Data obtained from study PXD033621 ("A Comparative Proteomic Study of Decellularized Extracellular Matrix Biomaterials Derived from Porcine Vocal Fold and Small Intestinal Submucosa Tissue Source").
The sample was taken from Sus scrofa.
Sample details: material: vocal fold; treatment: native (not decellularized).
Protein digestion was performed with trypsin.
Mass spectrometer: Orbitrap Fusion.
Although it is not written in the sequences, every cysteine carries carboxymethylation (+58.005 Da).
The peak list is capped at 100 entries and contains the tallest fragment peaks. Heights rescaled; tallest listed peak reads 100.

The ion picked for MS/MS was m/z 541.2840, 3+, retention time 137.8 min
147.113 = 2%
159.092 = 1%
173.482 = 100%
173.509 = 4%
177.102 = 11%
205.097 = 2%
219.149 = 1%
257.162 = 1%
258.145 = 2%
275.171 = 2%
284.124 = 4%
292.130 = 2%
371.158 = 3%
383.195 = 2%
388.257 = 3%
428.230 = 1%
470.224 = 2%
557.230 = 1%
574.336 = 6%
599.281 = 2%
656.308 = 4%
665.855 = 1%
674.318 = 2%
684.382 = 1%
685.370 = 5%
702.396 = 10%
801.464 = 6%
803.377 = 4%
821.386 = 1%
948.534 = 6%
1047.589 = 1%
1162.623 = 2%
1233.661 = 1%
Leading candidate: GFSPADVFVQWLQK [0.99]
Elemental formula: C78H112N18O20
Precursor error: +0.1 ppm
Explained intensity: 44%
Backbone bonds with an ion: 12 of 13
Observed mass: 1620.830 Da
Residues the ladder does not order: G1-F2
Assignments:
y1	147.113
y2	275.171
y3	388.257
y4	574.336
y5	702.396
y6	801.464
y7	948.534
y8	1047.589
y9	1162.623
y10	1233.661
y11++	665.855
b2	205.097
b3	292.130
b7	674.318
b8	821.386
y2-H2O	257.162
y2-NH3	258.145
y5-NH3	685.370
b6-H2O	557.230
b7-H2O	656.308
b8-H2O	803.377
a2	177.102
internal-PAD	284.124
internal-SPAD	371.158
internal-PADV	383.195
internal-QWL	428.230
imm. W	159.092